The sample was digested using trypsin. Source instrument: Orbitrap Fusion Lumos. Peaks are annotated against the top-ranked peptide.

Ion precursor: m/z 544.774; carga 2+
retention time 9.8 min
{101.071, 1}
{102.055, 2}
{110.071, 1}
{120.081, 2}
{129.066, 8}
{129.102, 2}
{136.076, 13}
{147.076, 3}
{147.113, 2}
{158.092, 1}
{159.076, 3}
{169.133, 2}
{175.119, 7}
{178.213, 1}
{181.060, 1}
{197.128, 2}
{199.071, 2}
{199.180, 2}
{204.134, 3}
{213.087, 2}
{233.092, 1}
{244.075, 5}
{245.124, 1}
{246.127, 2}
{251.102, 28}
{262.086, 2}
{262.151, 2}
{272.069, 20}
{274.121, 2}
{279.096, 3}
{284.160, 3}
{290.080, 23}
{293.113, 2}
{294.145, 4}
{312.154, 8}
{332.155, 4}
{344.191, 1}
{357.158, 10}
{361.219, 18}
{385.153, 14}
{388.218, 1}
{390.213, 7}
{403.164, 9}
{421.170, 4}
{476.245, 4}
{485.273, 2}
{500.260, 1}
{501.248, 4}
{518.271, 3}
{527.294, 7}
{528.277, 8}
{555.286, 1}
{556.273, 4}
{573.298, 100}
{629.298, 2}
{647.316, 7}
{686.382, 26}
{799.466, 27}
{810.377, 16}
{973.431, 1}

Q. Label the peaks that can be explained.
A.
175.119: y1+ +R
262.151: y2+ +S
361.219: y3+ +V
476.245: y4+ +D
573.298: y5+ +P
686.382: y6+ +I
799.466: y7+ +I
290.080: b2+ +EC[+57.0215]
403.164: b3+ +I
158.092: y1-NH3+
245.124: y2-NH3+
344.191: y3-NH3+
555.286: y5-H2O+
556.273: y5-NH3+
272.069: b2-H2O+
385.153: b3-H2O+
102.055: a1+
262.086: a2+
213.087: int. PD
246.127: int. C[+57.0215]I-CO
274.121: int. C[+57.0215]I
312.154: int. PDV

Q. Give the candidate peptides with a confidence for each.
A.
#1 EC[+57.0215]IIPDVSR (0.99)

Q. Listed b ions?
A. b2 and b3.

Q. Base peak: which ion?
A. Identity of m/z 573.298: y5+ - the last 5 residues (PDVSR), charge 1+.